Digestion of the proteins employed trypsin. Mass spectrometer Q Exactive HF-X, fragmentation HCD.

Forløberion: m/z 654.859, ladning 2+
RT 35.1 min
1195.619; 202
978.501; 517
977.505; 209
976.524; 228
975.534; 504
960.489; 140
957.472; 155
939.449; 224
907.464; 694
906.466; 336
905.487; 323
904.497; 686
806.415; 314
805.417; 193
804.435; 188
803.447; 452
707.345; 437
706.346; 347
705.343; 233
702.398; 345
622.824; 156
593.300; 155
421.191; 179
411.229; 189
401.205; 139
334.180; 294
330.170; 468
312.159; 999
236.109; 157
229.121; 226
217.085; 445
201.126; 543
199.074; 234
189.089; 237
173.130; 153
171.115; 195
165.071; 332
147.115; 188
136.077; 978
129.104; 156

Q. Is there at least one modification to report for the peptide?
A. None.

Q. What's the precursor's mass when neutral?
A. 1307.703 Da. Working: subtract the proton mass 1.00728 from the m/z, then multiply by 2.

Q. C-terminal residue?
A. Arginine, written R.

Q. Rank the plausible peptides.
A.
1. IGYATTSQQIAR: confident

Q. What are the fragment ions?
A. 136.077 [immonium Y] | 171.115 [b2] | 334.180 [b3] | 702.398 [y6] | 803.447 [y7] | 904.497 [y8] | 975.534 [y9] | 1195.619 [y11]

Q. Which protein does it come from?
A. Uncharacterized protein (KII88_05505, A0AB35FZN2, Leuconostoc gelidum), residues 25 to 36; number of other genes with the same peptide: 1.

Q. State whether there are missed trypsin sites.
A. None present.

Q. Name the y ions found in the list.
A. y6, y7, y8, y9 and y11.

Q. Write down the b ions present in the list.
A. b2 and b3.